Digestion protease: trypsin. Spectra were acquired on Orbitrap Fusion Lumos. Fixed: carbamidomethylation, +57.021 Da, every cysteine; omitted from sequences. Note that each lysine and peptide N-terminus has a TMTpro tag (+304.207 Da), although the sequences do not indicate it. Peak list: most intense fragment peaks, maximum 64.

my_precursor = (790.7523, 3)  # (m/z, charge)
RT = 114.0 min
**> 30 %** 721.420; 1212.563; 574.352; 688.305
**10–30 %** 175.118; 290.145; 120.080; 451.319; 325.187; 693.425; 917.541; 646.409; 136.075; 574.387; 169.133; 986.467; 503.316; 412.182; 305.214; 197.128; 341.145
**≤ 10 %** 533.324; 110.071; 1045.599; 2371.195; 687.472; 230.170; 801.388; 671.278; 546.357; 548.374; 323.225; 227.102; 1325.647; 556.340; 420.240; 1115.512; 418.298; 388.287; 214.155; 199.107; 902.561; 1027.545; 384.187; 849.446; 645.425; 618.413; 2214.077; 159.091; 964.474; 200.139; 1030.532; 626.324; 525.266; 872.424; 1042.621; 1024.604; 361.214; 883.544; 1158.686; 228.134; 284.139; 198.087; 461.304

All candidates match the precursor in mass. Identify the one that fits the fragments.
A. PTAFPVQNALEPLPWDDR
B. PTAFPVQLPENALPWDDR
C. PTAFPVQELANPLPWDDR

Answer: B

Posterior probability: 99%
Peaks accounted for: 120.08 [F immonium]; 159.09 [W immonium]; 169.13 [int PV-CO]; 175.12 [y(1)]; 197.13 [int PV]; 199.11 [int PE-CO]; 200.14 [int VQ-CO]; 227.10 [int PE]; 228.13 [int VQ]; 284.14 [int PW]; 290.15 [y(2)]; 305.21 [intact tag]; 325.19 [int PVQ]; 341.15 [int PEN]; 412.18 [int PENA]; 503.32 [b(2)]; 525.27 [int PENAL]; 546.36 [a(3)]; 556.34 [b(3)-H2O]; 574.35 [b(3)]; 671.28 [y(5)-NH3]; 688.31 [y(5)]; 693.43 [a(4)]; 721.42 [b(4)]; 801.39 [y(6)]; 872.42 [y(7)]; 917.54 [b(6)]; 986.47 [y(8)]; 1045.60 [b(7)]; 1115.51 [y(9)]; 1158.69 [b(8)]; 1212.56 [y(10)]; 1325.65 [y(11)]